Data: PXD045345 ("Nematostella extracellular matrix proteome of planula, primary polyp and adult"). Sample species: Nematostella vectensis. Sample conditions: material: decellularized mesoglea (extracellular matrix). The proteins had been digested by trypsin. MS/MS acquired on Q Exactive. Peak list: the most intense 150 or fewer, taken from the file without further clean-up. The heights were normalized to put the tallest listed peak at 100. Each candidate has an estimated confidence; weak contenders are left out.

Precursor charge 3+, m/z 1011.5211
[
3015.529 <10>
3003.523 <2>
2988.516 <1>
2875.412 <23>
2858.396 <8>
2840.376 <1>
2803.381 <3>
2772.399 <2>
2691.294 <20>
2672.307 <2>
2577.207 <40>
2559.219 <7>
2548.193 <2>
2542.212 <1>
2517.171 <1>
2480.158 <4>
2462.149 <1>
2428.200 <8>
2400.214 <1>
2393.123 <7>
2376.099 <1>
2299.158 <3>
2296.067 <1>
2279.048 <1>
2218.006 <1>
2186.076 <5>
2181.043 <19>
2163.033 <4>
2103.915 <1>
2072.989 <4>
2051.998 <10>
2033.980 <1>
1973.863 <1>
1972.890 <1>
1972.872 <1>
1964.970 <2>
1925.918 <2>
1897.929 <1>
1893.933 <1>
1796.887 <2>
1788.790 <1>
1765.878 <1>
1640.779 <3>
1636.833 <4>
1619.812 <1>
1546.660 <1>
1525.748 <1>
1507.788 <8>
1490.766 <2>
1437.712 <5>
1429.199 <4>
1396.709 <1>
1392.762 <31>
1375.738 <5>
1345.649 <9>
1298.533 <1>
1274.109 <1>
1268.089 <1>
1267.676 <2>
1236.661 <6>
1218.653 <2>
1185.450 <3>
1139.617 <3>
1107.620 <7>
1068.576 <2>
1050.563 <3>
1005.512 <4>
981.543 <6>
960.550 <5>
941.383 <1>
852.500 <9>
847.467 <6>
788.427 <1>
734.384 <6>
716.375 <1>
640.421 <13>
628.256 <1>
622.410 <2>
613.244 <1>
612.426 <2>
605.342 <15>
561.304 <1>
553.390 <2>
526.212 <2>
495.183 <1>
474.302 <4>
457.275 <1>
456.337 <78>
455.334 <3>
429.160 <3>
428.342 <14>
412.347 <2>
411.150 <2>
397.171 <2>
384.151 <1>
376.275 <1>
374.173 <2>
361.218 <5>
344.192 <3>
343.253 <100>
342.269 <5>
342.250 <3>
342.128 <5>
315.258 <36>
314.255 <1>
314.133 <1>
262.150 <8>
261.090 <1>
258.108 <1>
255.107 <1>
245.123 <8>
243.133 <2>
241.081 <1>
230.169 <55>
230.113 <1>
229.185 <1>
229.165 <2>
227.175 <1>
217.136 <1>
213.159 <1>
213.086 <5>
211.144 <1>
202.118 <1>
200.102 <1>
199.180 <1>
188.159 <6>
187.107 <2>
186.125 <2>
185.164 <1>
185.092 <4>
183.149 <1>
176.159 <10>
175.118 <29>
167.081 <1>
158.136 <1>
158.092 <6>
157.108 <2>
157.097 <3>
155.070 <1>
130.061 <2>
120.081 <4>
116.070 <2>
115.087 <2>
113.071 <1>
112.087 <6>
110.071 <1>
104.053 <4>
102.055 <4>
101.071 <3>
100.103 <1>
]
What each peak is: 175.118 [y1 +R], 262.150 [y2 +S], 361.218 [y3 +V], 474.302 [y4 +L], 605.342 [y5 +M], 734.384 [y6 +E], 847.467 [y7 +L], 960.550 [y8 +L], 1107.620 [y9 +F], 1236.661 [y10 +E], 1392.762 [y11 +R], 1507.788 [y12 +D], 1636.833 [y13 +E], 1765.878 [y14 +E], 1893.933 [y15 +Q], 1964.970 [y16 +A], 2051.998 [y17 +S], 2181.043 [y18 +E], 2296.067 [y19 +D], 2393.123 [y20 +P], 2480.158 [y21 +S], 2577.207 [y22 +P], 1345.649 [y23++ +L], 343.253 [b1 +(tmt)-L], 456.337 [b2 +L], 553.390 [b3 +P], 640.421 [b4 +S], 852.500 [b6 +PD], 981.543 [b7 +E], 1068.576 [b8 +S], 1139.617 [b9 +A], 1267.676 [b10 +Q], 1396.709 [b11 +E], 1525.748 [b12 +E], 1640.779 [b13 +D], 1796.887 [b14 +R], 1925.918 [b15 +E], 2072.989 [b16 +F], 2186.076 [b17 +L], 2299.158 [b18 +L], 2428.200 [b19 +E], 2559.219 [b20 +M], 2672.307 [b21 +L], 157.108 [y1-H2O], 158.092 [y1-NH3], 245.123 [y2-NH3], 344.192 [y3-NH3], 457.275 [y4-NH3], 716.375 [y6-H2O], 1218.653 [y10-H2O], 1375.738 [y11-NH3], 1490.766 [y12-NH3], 1619.812 [y13-NH3], 2033.980 [y17-H2O], 2163.033 [y18-H2O], 2279.048 [y19-NH3], 2376.099 [y20-NH3], 2462.149 [y21-H2O], 622.410 [b4-H2O], 1050.563 [b8-H2O], 2542.212 [b20-NH3], 315.258 [a1], 428.342 [a2], 612.426 [a4], 1897.929 [a15], 2400.214 [a19], 1005.512 [p-H2O+++], 157.097 [internal-PS-CO], 167.081 [internal-PS-H2O], 183.149 [internal-LP-CO], 185.092 [internal-PS], 185.164 [internal-LV-CO], 187.107 [internal-VS], 199.180 [internal-LL-CO], 200.102 [internal-AQ], 211.144 [internal-LP], 213.086 [internal-PD], 213.159 [internal-LV], 227.175 [internal-LL], 230.113 [internal-QE-CO], 243.133 [internal-LE], 258.108 [internal-QE], 261.090 [internal-EM], 342.128 [internal-PDE], 374.173 [internal-LEM], 397.171 [internal-PSPD], 429.160 [internal-SPDE], 526.212 [internal-PSPDE], 613.244 [internal-PSPDES], 628.256 [internal-PDESAQ], 101.071 [imm Q], 102.055 [imm E], 104.053 [imm M], 112.087 [imm R-NH3], 120.081 [imm F], 230.169 [tag ion]
Peptide call: (tmt)-LLPSPDESAQEEDREFLLEMLVSR - 0.99
Modified residues: a TMT 6/10/11-plex tag on the N-terminus
Calculated monoisotopic mass: 3031.5375 Da
Precursor mass error: +1.3 ppm
Backbone bonds with an ion: 23 of 23
Protein match: RNA helicase aquarius (NEMVEDRAFT_v1g172247, A7SMW5)
Protein positions: 363-386
Organism: Nematostella vectensis
Measured neutral mass: 3031.541 Da